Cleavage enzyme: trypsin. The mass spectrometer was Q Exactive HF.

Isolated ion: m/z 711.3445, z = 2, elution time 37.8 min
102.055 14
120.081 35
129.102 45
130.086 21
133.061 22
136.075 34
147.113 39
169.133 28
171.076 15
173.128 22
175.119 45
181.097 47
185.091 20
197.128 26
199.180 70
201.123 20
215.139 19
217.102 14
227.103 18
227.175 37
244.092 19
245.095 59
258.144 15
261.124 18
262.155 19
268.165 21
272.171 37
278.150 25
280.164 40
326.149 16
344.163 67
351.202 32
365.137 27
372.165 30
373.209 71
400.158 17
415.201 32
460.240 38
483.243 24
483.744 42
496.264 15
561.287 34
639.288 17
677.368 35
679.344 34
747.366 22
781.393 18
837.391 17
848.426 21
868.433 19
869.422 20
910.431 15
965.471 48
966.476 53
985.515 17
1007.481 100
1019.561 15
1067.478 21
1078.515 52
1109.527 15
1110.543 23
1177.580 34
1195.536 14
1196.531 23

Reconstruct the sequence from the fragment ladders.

The precursor at m/z 711.3445, charge 2+, has a neutral mass of 1420.674 Da.

y ladder (C-terminus first), start = water + proton (19.018):
y1 147.113: +128.095 = K
y3 373.209: +226.096 = perhaps E + P (order unknown)
y4 460.240: +87.031 = S
y5 561.287: +101.047 = T
y6 747.366: +186.079 = W
y7 910.431: +163.065 = Y
y8 1007.481: +97.050 = P
y9 1078.515: +71.034 = A
y10 1177.580: +99.065 = V
Beyond the last y ion, up to the whole peptide (MH+): 244.10 = perhaps F + P, or M(+15.99) + P (order unknown)

In the b series, reading runs from the N-terminus and begins at a proton (1.007):
b2 245.095: +244.088 = perhaps D + E, or M(+15.99) + P (order unknown)
b3 344.163: +99.068 = V
b4 415.201: +71.038 = A

From these steps alone: [244.088]VAPYWTS[226.096]K.

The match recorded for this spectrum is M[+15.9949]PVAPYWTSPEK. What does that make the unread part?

The gap of 244.088 is M[+15.9949]P, calculated 244.088.
The gap of 226.096 is PE, calculated 226.095.
The whole peptide comes to 1420.670 Da, against 1420.674 measured.

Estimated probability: 99%
Peak labels:
1007.481 y(8)
373.209 y(3)
344.163 b(3)
245.095 b(2)
1078.515 y(9)
181.097 b(2)-CH4SO
129.102 y(1)-H2O
280.164 b(3)-CH4SO
147.113 y(1)
460.240 y(4)
679.344 parent-CH4SO++
561.287 y(5)
136.075 immonium Y
1177.580 y(10)
351.202 b(4)-CH4SO
415.201 b(4)
747.366 y(6)
268.165 internal-PVA
130.086 y(1)-NH3
326.149 b(3)-H2O
258.144 y(2)-H2O
910.431 y(7)
217.102 a(2)
102.055 immonium E